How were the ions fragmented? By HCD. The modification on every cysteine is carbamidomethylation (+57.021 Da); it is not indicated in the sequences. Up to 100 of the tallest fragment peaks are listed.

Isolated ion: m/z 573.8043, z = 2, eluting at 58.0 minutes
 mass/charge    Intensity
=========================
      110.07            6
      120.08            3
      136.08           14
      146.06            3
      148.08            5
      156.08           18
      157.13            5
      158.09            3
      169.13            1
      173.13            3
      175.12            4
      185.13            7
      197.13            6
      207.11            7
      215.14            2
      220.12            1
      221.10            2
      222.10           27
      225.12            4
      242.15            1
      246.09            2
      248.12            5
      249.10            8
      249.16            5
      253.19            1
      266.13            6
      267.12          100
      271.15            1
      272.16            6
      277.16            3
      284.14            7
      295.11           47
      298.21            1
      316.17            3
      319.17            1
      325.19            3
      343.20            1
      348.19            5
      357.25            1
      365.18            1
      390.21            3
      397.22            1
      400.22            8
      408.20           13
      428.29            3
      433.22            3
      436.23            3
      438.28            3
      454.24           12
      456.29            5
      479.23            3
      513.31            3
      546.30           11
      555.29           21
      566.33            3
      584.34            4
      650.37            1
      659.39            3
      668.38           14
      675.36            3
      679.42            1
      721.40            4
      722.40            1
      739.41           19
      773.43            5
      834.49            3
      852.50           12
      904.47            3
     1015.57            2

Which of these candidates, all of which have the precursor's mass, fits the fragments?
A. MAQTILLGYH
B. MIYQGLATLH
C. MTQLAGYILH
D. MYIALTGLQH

D: MYIALTGLQH.

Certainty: 0.99
Annotation: 110.07 immonium H, 136.08 immonium Y, 156.08 y1, 157.13 internal-IA-CO, 185.13 internal-IA, 197.13 internal-LT-H2O, 215.14 internal-LT, 242.15 internal-LQ, 249.16 internal-YI-CO, 266.13 y2-H2O, 267.12 a2, 272.16 internal-LTG, 277.16 internal-YI, 284.14 y2, 295.11 b2, 298.21 internal-IAL, 343.20 internal-ALTG, 348.19 internal-YIA, 397.22 y3, 400.22 internal-TGLQ, 408.20 b3, 454.24 y4, 479.23 b4, 555.29 y5, 650.37 y6-H2O, 668.38 y6, 675.36 b6-H2O, 721.40 y7-H2O, 739.41 y7, 834.49 y8-H2O, 852.50 y8, 1015.57 y9